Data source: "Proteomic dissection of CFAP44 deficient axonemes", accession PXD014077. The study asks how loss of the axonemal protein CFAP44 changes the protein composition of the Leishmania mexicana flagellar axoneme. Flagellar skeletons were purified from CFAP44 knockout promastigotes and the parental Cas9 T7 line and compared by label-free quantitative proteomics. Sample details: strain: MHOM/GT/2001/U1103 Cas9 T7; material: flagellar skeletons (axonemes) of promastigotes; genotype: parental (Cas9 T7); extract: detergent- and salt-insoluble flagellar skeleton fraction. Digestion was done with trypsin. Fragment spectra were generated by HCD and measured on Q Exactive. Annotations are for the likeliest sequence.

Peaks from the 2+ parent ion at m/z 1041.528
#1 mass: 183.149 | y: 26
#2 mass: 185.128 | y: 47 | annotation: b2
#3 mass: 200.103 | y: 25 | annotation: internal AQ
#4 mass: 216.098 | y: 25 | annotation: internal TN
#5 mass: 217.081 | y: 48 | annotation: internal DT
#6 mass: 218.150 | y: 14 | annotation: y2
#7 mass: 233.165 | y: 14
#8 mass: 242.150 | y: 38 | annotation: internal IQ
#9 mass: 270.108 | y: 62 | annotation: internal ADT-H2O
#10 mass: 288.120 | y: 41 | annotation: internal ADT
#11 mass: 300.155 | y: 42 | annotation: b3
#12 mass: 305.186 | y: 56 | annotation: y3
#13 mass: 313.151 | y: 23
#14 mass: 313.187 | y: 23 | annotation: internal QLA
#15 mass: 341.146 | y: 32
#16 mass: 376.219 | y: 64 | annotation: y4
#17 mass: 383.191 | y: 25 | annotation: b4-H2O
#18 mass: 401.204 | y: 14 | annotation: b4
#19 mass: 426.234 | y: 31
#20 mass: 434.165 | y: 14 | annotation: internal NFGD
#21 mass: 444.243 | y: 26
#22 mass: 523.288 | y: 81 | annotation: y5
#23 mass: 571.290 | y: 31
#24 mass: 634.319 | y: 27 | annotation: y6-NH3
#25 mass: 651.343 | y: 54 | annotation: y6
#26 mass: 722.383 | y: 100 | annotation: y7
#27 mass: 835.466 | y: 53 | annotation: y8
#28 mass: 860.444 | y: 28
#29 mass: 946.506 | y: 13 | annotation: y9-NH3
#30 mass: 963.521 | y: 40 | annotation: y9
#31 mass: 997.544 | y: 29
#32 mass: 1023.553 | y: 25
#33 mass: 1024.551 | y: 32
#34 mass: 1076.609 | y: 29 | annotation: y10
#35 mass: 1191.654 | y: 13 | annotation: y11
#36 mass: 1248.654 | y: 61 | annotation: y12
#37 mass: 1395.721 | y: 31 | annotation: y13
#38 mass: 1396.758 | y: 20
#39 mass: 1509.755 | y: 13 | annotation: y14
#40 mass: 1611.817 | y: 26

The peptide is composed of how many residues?
The peptide is 20 residues long.

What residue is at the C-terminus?
Lysine (K)

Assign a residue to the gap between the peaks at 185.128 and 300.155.
That is a gap of 115.027, so it matches aspartate (D) (residue mass 115.027).

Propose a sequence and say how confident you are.
LADTATNFGDIQLAQFASAK 99%

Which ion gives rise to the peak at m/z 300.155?
mz=300.155; ion=b3; description=the first 3 residues (LAD), charge 1+

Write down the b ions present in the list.
b2, b3 and b4.

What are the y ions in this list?
y2, y3, y4, y5, y6, y7, y8, y9, y10, y11, y12, y13 and y14.

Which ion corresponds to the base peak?
For m/z 722.383, the assignment is y7: the last 7 residues (AQFASAK), charge 1+.